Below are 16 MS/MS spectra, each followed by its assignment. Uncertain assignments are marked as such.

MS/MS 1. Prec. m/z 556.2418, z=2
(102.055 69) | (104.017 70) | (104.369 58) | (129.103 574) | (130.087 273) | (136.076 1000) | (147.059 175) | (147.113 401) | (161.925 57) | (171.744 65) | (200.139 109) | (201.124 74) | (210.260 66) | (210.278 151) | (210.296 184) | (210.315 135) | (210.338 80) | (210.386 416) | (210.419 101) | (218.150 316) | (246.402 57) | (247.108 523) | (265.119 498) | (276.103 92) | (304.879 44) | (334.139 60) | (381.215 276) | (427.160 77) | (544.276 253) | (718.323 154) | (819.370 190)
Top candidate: EYTC[+71.0371]YYAK [probable]
Protein match: Uncharacterized zinc protease YmxG (ymxG, Q04805)
What each peak is: 147.113 [y_1], 218.150 [y_2], 381.215 [y_3], 544.276 [y_4], 718.323 [y_5], 819.370 [y_6], 129.103 [y_1-H2O], 130.087 [y_1-NH3], 200.139 [y_2-H2O], 201.124 [y_2-NH3], 102.055 [a_1], 265.119 [a_2], 276.103 [internal TC[+71.0371]], 136.076 [imm. Y]

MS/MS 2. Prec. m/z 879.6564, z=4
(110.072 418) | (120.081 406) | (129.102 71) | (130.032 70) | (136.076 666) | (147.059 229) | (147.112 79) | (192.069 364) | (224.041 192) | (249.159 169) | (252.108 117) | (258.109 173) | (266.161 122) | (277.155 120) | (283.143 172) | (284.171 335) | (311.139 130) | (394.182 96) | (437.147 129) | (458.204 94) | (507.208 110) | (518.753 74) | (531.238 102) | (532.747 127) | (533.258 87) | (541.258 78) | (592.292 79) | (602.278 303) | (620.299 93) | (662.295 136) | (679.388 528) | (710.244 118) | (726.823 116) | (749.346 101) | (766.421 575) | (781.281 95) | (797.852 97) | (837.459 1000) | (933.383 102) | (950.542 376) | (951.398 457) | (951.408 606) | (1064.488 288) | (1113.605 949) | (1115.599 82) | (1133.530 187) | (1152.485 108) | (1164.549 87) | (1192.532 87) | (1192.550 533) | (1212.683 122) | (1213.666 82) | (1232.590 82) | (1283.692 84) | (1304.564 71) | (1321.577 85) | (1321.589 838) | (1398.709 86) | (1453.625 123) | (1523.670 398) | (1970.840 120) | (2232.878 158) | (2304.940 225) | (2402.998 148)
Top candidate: HNAAHAFSDLQEMAASDC[+71.0371]FDAVYIASPNALHK [probable]
Protein match: scyllo-inositol 2-dehydrogenase (NADP(+)) IolU (iolU, O05265)
What each peak is: 147.112 [y_1], 284.171 [y_2], 679.388 [y_6], 766.421 [y_7], 837.459 [y_8], 950.542 [y_9], 1113.605 [y_10], 1212.683 [y_11], 1283.692 [y_12], 252.108 [b_2], 394.182 [b_4], 531.238 [b_5], 602.278 [b_6], 749.346 [b_7], 951.408 [b_9], 1064.488 [b_10], 532.747 [b_10 2+], 1192.550 [b_11], 1321.589 [b_12], 726.823 [b_13 2+], 1523.670 [b_14], 797.852 [b_15 2+], 2232.878 [b_20], 1152.485 [b_21 2+], 2402.998 [b_22], 129.102 [y_1-H2O], 266.161 [y_2-H2O], 933.383 [b_9-H2O], 1304.564 [b_12-NH3], 1164.549 [a_11], 249.159 [internal YI-CO], 258.109 [internal QE], 277.155 [internal YI], 437.147 [internal DC[+71.0371]F], 110.072 [imm. H], 120.081 [imm. F], 136.076 [imm. Y]

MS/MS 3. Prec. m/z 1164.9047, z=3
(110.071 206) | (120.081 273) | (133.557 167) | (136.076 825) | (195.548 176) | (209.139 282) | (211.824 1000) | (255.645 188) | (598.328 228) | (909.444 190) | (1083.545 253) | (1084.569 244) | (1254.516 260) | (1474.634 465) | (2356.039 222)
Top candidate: HVVYVWIDALFNYLTALGYDTENDELYQK [possible]
What each peak is: 909.444 [y_7], 1474.634 [y_12], 598.328 [b_5], 1083.545 [b_9], 209.139 [a_2], 110.071 [imm. H], 120.081 [imm. F], 136.076 [imm. Y]

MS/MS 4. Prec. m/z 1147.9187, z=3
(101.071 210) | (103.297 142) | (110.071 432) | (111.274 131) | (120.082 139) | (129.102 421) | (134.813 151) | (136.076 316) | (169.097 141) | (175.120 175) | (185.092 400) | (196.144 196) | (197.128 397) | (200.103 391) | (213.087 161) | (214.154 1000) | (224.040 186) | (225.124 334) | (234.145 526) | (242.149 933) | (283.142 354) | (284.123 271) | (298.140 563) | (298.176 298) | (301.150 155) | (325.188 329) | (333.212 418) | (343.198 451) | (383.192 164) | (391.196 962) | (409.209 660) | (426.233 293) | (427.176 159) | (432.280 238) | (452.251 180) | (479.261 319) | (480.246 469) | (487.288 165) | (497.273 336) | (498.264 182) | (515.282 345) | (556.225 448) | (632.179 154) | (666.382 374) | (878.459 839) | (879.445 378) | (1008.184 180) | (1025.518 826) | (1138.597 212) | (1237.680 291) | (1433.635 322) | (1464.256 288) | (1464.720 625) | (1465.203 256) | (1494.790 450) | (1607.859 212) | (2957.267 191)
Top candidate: QLTTAPAEEEPSSNEIHIGSLVIFPDAYVVSK [probable]
Formula: C154H241N37O52
Calculated monoisotopic mass: 3440.7351 Da
Matched intensity: 57%
Bonds covered: 11 of 31
Protein match: Transcriptional regulatory protein WalR (walR, P37478)
What each peak is: 234.145 [y_2], 333.212 [y_3], 432.280 [y_4], 298.176 [y_5 2+], 666.382 [y_6], 878.459 [y_8], 1025.518 [y_9], 1237.680 [y_11], 242.149 [b_2], 343.198 [b_3], 515.282 [b_5], 129.102 [y_1-H2O], 225.124 [b_2-NH3], 325.188 [b_3-H2O], 426.233 [b_4-H2O], 497.273 [b_5-H2O], 101.071 [a_1], 214.154 [a_2], 487.288 [a_5], 169.097 [internal AP], 185.092 [internal PS], 213.087 [internal PD], 284.123 [internal PDA], 298.140 [internal PAE], 556.225 [internal PAEEE], 110.071 [imm. H], 120.082 [imm. F], 136.076 [imm. Y]

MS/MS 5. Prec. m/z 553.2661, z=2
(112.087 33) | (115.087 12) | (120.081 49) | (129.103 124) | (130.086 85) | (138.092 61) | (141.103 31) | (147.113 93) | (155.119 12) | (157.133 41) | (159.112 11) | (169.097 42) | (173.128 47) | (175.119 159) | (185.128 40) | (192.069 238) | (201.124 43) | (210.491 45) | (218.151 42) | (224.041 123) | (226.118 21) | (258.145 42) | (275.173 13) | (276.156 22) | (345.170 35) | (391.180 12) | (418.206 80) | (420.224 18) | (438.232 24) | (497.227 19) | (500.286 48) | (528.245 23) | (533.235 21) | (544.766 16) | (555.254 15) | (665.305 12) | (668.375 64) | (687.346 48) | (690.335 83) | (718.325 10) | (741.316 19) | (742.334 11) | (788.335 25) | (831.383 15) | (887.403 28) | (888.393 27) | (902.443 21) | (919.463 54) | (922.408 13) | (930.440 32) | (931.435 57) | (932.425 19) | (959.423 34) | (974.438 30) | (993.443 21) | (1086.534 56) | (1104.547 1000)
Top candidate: ADDRPGEFAK [probable]
Formula: C47H72N14O17
Calculated monoisotopic mass: 1104.5200 Da
Matched intensity: 19%
Bonds covered: 5 of 9
Protein match: Putative cysteine protease YraA (yraA, O06006)
What each peak is: 147.113 [y_1], 218.151 [y_2], 919.463 [y_8], 555.254 [b_5], 741.316 [b_7], 888.393 [b_8], 959.423 [b_9], 129.103 [y_1-H2O], 130.086 [y_1-NH3], 201.124 [y_2-NH3], 902.443 [y_8-NH3], 112.087 [imm. R-NH3], 120.081 [imm. F]

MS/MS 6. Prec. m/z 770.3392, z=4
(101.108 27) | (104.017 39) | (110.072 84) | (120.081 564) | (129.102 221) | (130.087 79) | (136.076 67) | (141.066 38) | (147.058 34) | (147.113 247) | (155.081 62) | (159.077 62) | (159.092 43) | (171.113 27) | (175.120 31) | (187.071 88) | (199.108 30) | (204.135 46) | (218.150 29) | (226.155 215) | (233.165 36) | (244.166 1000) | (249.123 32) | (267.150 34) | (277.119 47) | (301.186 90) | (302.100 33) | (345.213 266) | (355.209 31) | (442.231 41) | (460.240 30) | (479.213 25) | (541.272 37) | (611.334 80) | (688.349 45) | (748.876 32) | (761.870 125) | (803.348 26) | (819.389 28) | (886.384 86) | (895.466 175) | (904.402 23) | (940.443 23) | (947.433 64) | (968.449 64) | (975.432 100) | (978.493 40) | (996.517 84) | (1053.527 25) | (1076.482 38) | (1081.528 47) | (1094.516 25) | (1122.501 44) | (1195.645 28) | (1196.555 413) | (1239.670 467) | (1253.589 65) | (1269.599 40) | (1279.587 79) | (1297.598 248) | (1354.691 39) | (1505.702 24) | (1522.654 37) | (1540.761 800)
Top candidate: C[+71.0371]ANRDTATAFFEGTPGYEEQMFGEHAK [probable]
Protein match: tRNA hydroxylation protein P1 (trhP1, O32034)
What each peak is: 147.113 [y_1], 218.150 [y_2], 355.209 [y_3], 541.272 [y_5], 688.349 [y_6], 819.389 [y_7], 947.433 [y_8], 1076.482 [y_9], 1522.654 [y_13], 803.348 [b_7], 904.402 [b_8], 975.432 [b_9], 1122.501 [b_10], 129.102 [y_1-H2O], 130.087 [y_1-NH3], 886.384 [b_8-H2O], 479.213 [b_9-H2O 2+], 147.058 [a_1], 101.108 [imm. K], 110.072 [imm. H], 120.081 [imm. F], 136.076 [imm. Y]

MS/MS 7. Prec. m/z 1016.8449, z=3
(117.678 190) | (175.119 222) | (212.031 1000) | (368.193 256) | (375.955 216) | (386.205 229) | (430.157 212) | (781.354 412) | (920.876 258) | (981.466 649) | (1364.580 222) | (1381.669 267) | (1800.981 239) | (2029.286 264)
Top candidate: SVAGAVVDPLLPC[+71.0371]M[+15.9949]QVSELASLNNNTYR [possible]
What each peak is: 175.119 [y_1], 781.354 [y_6], 981.466 [y_8], 1381.669 [y_12], 386.205 [b_5], 368.193 [b_5-H2O]

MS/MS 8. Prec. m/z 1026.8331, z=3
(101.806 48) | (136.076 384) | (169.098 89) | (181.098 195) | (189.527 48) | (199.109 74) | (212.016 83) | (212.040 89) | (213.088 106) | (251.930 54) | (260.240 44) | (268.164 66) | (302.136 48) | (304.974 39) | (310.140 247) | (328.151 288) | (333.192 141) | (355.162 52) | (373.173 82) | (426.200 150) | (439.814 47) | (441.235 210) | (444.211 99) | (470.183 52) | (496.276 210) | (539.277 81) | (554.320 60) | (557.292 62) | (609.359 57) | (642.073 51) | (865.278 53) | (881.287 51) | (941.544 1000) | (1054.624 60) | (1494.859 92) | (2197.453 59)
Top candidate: ETAAAIEEGM(+15.99)SGEEYPTELIPAVIDIWK [probable]
Formula: C137H212N30O48S
Calculated monoisotopic mass: 3077.4791 Da
Matched intensity: 84%
Bonds covered: 8 of 27
Protein match: Uncharacterized protein YccF (yccF, O34478)
What each peak is: 333.192 [y_2], 941.544 [y_8], 1054.624 [y_9], 1494.859 [y_13], 302.136 [b_3], 373.173 [b_4], 444.211 [b_5], 557.292 [b_6], 213.088 [b_2-H2O], 355.162 [b_4-H2O], 426.200 [b_5-H2O], 539.277 [b_6-H2O], 169.098 [internal PA], 181.098 [internal PT-H2O], 199.109 [internal PT], 268.164 [internal PAV], 310.140 [internal PTE-H2O], 328.151 [internal PTE], 441.235 [internal PTEL], 496.276 [internal PAVID], 554.320 [internal PTELI], 609.359 [internal PAVIDI], 136.076 [imm. Y]

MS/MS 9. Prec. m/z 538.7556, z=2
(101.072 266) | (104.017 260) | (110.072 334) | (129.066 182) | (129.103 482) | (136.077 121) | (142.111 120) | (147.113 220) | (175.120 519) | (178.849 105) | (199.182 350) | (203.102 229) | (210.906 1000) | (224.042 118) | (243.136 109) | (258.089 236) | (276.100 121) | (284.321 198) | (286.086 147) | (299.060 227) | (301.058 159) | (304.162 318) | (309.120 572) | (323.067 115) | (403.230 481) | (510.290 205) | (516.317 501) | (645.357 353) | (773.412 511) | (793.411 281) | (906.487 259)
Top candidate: EC[+71.0371]QELVER [probable]
Protein match: Probable fructose-bisphosphate aldolase (fbaA, P13243)
What each peak is: 175.120 [y_1], 304.162 [y_2], 403.230 [y_3], 516.317 [y_4], 645.357 [y_5], 773.412 [y_6], 286.086 [b_2-H2O], 276.100 [a_2], 101.072 [imm. Q]

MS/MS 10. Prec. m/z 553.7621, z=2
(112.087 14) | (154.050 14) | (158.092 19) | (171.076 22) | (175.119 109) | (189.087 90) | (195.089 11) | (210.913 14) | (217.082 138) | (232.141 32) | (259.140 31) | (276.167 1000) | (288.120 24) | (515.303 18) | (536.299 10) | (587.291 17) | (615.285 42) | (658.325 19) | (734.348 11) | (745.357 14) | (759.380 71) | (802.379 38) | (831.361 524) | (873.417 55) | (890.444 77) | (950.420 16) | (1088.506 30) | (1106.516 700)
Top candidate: SEAGSAGRDTR [probable]
Formula: C41H71N17O19
Calculated monoisotopic mass: 1105.5112 Da
Matched intensity: 91%
Bonds covered: 4 of 10
Protein match: Serine--tRNA ligase (serS, P37464)
What each peak is: 175.119 [y_1], 276.167 [y_2], 890.444 [y_9], 217.082 [b_2], 288.120 [b_3], 831.361 [b_9], 158.092 [y_1-NH3], 259.140 [y_2-NH3], 587.291 [y_5-NH3], 658.325 [y_6-NH3], 745.357 [y_7-NH3], 802.379 [y_8-NH3], 873.417 [y_9-NH3], 189.087 [a_2], 1106.516 [parent], 112.087 [imm. R-NH3]

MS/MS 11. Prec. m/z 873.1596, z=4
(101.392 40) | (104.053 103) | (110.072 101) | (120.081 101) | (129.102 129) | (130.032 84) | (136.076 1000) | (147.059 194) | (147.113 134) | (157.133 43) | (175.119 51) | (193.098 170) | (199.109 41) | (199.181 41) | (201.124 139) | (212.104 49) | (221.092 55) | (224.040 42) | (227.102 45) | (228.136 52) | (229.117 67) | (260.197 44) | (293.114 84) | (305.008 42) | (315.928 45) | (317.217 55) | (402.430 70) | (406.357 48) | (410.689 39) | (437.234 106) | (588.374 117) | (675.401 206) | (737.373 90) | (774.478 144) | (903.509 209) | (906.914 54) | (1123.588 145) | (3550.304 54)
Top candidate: LWHSNVPNTYHLEYGYSC[+71.0371]MGYEVSGTLGLK [probable]
Protein match: 3D-(3,5/4)-trihydroxycyclohexane-1,2-dione hydrolase (iolD, P42415)
What each peak is: 147.113 [y_1], 260.197 [y_2], 317.217 [y_3], 588.374 [y_6], 675.401 [y_7], 774.478 [y_8], 903.509 [y_9], 1123.588 [y_11], 437.234 [b_3], 737.373 [b_6], 129.102 [y_1-H2O], 193.098 [internal YG-CO], 201.124 [internal EV-CO], 212.104 [internal PN], 221.092 [internal YG], 229.117 [internal EV], 293.114 [internal EY], 104.053 [imm. M], 110.072 [imm. H], 136.076 [imm. Y]

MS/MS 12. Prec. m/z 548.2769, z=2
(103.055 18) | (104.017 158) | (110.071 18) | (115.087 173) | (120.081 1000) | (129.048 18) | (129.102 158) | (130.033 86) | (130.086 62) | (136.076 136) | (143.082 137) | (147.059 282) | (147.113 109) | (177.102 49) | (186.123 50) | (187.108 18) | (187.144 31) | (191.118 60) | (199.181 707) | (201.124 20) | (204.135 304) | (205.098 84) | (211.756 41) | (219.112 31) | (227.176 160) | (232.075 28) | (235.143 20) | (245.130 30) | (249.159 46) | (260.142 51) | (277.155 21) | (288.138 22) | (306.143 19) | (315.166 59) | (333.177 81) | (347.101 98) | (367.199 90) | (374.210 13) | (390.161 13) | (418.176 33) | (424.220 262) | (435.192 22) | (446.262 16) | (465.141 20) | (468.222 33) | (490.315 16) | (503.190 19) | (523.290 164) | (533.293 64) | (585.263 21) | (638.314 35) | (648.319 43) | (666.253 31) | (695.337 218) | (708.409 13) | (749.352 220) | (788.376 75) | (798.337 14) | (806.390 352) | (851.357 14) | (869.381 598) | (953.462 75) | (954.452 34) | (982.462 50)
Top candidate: LLC[+71.0371]GDVGYGK [probable]
Protein match: Transcription-repair-coupling factor (mfd, P37474)
What each peak is: 147.113 [y_1], 204.135 [y_2], 367.199 [y_3], 424.220 [y_4], 523.290 [y_5], 638.314 [y_6], 695.337 [y_7], 869.381 [y_8], 435.192 [y_8 2+], 982.462 [y_9], 227.176 [b_2], 129.102 [y_1-H2O], 130.086 [y_1-NH3], 186.123 [y_2-H2O], 187.108 [y_2-NH3], 199.181 [a_2], 232.075 [internal C[+71.0371]G], 260.142 [internal LC[+71.0371]-CO], 288.138 [internal LC[+71.0371]], 347.101 [internal C[+71.0371]GD], 136.076 [imm. Y]

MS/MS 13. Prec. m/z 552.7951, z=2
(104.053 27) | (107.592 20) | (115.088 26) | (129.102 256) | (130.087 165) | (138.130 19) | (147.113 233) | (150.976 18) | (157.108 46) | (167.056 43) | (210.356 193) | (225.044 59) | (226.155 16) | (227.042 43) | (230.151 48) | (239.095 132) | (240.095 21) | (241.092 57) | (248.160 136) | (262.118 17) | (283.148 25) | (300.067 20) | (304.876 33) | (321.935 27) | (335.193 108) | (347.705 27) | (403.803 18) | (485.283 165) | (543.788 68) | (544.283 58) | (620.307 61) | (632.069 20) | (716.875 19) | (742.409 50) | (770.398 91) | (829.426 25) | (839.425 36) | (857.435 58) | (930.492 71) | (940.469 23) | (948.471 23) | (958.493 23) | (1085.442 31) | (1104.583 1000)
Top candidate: RKAEPGMSTK [confident]
Formula: C45H81N15O15S
Calculated monoisotopic mass: 1103.5757 Da
Matched intensity: 70%
Bonds covered: 5 of 9
Protein match: Methionine aminopeptidase 2 (mapB, O34484)
What each peak is: 147.113 [y_1], 248.160 [y_2], 335.193 [y_3], 620.307 [y_6], 948.471 [y_9], 485.283 [b_4], 770.398 [b_7], 857.435 [b_8], 129.102 [y_1-H2O], 130.087 [y_1-NH3], 230.151 [y_2-H2O], 839.425 [b_8-H2O], 940.469 [b_9-H2O], 543.788 [parent-H2O 2+], 544.283 [parent-NH3 2+], 1104.583 [parent], 104.053 [imm. M]

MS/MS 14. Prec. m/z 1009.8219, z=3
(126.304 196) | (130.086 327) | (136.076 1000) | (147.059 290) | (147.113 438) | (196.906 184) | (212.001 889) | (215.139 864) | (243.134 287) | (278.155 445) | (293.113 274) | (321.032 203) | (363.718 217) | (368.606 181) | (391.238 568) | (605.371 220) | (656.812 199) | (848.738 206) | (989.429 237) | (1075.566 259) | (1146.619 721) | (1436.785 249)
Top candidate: EIYETLEEIADSC[+71.0371]QSVANNLETIIMK [probable]
Protein match: UPF0111 protein YkaA (ykaA, O34454)
What each peak is: 147.113 [y_1], 278.155 [y_2], 391.238 [y_3], 605.371 [y_5], 1146.619 [y_10], 243.134 [b_2], 130.086 [y_1-NH3], 215.139 [a_2], 293.113 [internal YE], 136.076 [imm. Y]

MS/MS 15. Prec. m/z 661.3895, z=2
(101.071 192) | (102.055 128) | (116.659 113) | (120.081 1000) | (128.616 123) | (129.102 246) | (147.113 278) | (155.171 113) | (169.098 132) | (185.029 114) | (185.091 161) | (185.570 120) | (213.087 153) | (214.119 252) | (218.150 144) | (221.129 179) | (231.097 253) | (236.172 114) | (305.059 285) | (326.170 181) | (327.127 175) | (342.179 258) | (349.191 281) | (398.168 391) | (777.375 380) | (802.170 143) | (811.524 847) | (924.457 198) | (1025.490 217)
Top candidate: DPNALPIDLLLK [probable]
Formula: C61H104N14O18
Calculated monoisotopic mass: 1320.7653 Da
Matched intensity: 34%
Bonds covered: 5 of 11
Protein match: Putative protein YfkA (yfkA, O34400)
What each peak is: 147.113 [y_1], 811.524 [y_7], 213.087 [b_2], 327.127 [b_3], 398.168 [b_4], 129.102 [y_1-H2O], 185.091 [a_2], 326.170 [internal PID]

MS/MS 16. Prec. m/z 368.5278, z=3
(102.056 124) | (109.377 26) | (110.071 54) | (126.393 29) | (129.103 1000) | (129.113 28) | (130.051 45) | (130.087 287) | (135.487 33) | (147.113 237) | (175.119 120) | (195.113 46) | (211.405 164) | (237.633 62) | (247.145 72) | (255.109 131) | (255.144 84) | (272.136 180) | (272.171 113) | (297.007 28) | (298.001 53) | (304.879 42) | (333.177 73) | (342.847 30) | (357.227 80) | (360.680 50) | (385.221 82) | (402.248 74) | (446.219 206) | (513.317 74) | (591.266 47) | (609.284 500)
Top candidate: DRLKEEGEK [confident]
Formula: C45H78N14O18
Calculated monoisotopic mass: 1102.5619 Da
Matched intensity: 56%
Bonds covered: 5 of 8
Protein match: Aerobic glycerol-3-phosphate dehydrogenase (glpD, P18158)
What each peak is: 147.113 [y_1], 333.177 [y_3], 591.266 [y_5], 272.136 [b_2], 385.221 [b_3], 513.317 [b_4], 129.103 [y_1-H2O], 130.087 [y_1-NH3], 255.109 [b_2-NH3], 357.227 [a_3], 102.056 [imm. E], 129.113 [imm. R]

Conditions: This sample is of Bacillus subtilis subsp. subtilis str. 168 origin. The digest was prepared with trypsin. Source instrument: Q Exactive.